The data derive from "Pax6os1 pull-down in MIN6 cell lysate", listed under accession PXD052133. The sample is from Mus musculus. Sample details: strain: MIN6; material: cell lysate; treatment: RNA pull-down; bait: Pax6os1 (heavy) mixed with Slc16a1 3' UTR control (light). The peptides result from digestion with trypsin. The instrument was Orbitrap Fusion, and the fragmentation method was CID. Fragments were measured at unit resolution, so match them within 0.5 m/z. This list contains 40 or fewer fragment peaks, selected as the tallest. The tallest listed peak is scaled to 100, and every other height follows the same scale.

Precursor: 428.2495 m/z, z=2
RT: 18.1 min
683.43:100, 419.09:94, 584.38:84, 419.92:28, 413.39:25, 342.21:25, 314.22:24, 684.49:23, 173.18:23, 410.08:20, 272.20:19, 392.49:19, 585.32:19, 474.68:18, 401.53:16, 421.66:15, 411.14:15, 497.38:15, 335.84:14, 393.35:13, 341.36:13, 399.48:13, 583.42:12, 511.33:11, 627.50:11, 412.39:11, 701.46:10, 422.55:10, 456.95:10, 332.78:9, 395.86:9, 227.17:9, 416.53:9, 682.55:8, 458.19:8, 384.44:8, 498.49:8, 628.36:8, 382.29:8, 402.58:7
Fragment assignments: 173.18 (b2), 272.20 (b3), 342.21 (y6(2+) or b4-17), 419.09 (parent-18(2+)), 497.38 (y4), 584.38 (y5), 585.32 (y5 iso1), 683.43 (y6), 684.49 (y6 iso1)
Proposed sequence: TAVSAQLR[Label:13C(6)15N(4)] - possible, 50%